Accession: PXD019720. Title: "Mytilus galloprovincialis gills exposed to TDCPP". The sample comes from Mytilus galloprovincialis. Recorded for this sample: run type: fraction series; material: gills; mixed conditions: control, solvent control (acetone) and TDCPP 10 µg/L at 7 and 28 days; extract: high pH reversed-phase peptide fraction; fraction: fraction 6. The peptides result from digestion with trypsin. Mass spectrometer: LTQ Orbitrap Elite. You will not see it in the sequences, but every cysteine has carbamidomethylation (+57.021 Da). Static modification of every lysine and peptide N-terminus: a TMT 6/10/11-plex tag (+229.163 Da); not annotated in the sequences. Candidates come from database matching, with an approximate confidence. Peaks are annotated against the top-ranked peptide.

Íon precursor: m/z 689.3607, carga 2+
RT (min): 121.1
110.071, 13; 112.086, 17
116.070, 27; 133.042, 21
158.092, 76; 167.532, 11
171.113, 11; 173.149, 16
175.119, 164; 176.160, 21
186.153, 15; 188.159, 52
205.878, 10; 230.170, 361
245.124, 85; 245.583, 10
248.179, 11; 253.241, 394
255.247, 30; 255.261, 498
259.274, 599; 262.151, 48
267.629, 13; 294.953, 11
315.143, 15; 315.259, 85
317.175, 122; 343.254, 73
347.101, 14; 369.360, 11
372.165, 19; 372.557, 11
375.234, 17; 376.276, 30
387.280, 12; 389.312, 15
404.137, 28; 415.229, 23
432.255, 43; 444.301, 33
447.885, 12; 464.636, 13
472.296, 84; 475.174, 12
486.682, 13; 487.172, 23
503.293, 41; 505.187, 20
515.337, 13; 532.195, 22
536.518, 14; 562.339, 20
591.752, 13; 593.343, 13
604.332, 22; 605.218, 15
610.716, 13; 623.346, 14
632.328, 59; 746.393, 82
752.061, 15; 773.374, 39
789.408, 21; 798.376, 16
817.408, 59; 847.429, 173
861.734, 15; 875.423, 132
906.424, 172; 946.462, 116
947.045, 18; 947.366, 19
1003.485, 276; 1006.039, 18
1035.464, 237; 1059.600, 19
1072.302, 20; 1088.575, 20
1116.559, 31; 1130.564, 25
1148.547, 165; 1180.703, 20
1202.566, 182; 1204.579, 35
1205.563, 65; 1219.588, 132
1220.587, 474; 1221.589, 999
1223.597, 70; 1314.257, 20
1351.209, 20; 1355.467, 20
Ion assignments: 112.086 (R-17 immonium) | 133.042 (C(cam) immonium) | 158.092 (y1-17) | 175.119 (y1) | 230.170 (intact tag) | 245.124 (y2-17) | 262.151 (y2) | 315.143 (int. GWA) | 315.259 (a1) | 343.254 (b1) | 347.101 (int. ECG) | 372.165 (int. GWAG) | 375.234 (y3) | 404.137 (int. CGW) | 415.229 (y4-17) | 432.255 (y4) | 444.301 (a2) | 472.296 (b2) | 475.174 (int. CGWA) | 503.293 (y5) | 604.332 (a3) | 632.328 (b3) | 746.393 (y7) | 847.429 (a5) | 875.423 (b5) | 906.424 (y8) | 946.462 (b6) | 1003.485 (b7) | 1035.464 (y9) | 1088.575 (a8) | 1116.559 (b8)
Leading candidate: LECGWAGISR, probability 99%
Mods: only the fixed ones | Chemical formula: C57[13C]4H97N16[15N]O17S | Monoisotopic mass: 1376.7074 Da | Precursor mass error: -0.4 ppm | Source protein: P-type domain-containing protein (MGAL_10B024300, A0A8B6FSJ9) | Protein positions: 75-84 | Species: Mytilus galloprovincialis | Precursor neutral mass: 1376.707 Da